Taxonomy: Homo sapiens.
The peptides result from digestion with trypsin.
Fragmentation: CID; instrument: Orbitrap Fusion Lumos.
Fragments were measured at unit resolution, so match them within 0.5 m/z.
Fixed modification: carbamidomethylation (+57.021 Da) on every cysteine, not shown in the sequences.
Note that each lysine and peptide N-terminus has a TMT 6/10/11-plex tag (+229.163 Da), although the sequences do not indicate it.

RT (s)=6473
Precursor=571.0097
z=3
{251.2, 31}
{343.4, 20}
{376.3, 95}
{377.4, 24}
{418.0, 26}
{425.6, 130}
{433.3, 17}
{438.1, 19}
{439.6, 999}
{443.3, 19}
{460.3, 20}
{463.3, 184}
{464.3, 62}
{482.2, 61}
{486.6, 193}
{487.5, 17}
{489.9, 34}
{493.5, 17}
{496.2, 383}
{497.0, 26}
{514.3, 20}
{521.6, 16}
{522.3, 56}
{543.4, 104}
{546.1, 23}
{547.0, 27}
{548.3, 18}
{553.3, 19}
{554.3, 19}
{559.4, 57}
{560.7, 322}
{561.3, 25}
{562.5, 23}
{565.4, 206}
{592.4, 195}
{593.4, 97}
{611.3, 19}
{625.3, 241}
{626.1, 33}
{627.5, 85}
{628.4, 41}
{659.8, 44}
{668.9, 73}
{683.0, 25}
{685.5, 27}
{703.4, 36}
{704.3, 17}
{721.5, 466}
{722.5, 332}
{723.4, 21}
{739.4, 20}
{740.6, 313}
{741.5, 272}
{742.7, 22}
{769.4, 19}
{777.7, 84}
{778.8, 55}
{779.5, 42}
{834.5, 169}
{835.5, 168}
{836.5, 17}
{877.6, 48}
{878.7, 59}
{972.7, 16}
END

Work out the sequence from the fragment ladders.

The uncharged mass of the precursor at m/z 571.0097 (3+) is 1710.007 Da.

With water plus a proton (19.018) as the starting point, the y ladder from the C-terminus reads:
y1 376.3: +357.3 = K(+229.16)
y2 463.3: +87.0 = S
y3 592.4: +129.1 = E
y4 721.5: +129.1 = E
y5 834.5: +113.0 = L/I
Subtract the last y ion from the whole peptide (MH+): 876.5 = a stretch of undetermined residues

Starting from a proton (1.007), the b series reads from the N-terminus:
b? 627.5: +626.5 = a stretch of undetermined residues
b? 740.6: +113.1 = L/I
b? 877.6: +137.0 = H

These steps get as far as [626.5]LHLEESK, leaving the gaps open. L = Leu or Ile.

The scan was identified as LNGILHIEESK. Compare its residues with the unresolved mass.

The gap of 626.5 is [TMT6plex]-LNGI, calculated 626.395.
Total: 1710.008 Da calculated, 1710.007 Da from the precursor.

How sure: 0.99
Interpreted peaks: 376.3 y1, 377.4 y1+i, 418.0 y5^2, 439.6 b6^2, 463.3 y2, 464.3 y2+i, 486.6 y6^2, 496.2 b7^2, 560.7 b8^2, 565.4 prec-H2O^3, 592.4 y3, 593.4 y3+i, 625.3 b9^2, 627.5 b4, 628.4 b4+i, 703.4 y4-H2O, 704.3 y4-H2O+i, 721.5 y4, 740.6 b5, 834.5 y5, 877.6 b6